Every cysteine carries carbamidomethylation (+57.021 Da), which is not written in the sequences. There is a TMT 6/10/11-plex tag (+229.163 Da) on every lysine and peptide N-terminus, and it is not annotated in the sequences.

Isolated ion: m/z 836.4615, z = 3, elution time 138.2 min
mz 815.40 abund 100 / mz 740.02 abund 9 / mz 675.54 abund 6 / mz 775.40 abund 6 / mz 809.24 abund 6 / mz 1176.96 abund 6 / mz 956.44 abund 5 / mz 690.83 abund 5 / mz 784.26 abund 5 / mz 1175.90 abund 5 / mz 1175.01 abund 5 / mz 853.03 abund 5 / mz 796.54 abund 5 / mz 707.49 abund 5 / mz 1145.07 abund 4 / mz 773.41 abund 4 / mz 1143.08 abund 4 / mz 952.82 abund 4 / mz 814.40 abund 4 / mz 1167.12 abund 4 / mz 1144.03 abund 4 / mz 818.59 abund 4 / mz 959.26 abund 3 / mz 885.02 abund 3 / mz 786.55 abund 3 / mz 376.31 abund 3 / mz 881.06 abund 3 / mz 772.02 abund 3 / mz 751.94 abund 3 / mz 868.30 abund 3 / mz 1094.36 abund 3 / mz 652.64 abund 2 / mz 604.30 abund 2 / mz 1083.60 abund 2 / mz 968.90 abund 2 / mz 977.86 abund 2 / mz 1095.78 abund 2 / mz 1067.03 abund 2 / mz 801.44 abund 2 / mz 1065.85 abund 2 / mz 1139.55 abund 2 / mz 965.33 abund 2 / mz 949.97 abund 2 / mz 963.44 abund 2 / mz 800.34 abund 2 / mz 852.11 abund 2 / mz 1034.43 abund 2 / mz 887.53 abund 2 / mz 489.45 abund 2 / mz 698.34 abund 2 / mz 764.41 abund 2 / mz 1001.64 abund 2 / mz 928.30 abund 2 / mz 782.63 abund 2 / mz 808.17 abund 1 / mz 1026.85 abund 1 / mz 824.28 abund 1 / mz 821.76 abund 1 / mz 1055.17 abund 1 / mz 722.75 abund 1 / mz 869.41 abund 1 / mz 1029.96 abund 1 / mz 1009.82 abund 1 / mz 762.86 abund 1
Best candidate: SGYQM(ox)EKDELLSYIK (90%)
PTMs: oxidation on M5
Chemical formula: C104[13C]12H186N21[15N]3O34S
Theoretical neutral mass: 2506.3598 Da
Matched intensity: 5%
Cleavages seen: 4 of 14
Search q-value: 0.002
Species: Homo sapiens
Order not shown by the fragments: S1-D8, S12-I14
Peak labels:
- 376.31: y1
- 707.49: b8++
- 772.02: b9++
- 885.02: b11++

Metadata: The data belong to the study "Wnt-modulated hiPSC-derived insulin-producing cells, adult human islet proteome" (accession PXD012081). The sample was prepared from Homo sapiens. Sample details: run type: fraction series; material: hiPSC-derived pancreatic endocrine cells and adult pancreatic islets (mixed in TMT pool); extract: basic pH reversed-phase peptide fraction. The proteins were cleaved with trypsin. Peptides were fragmented with CID and the spectra were recorded on Orbitrap Fusion. MS2 resolution: low (0.5 m/z tolerance).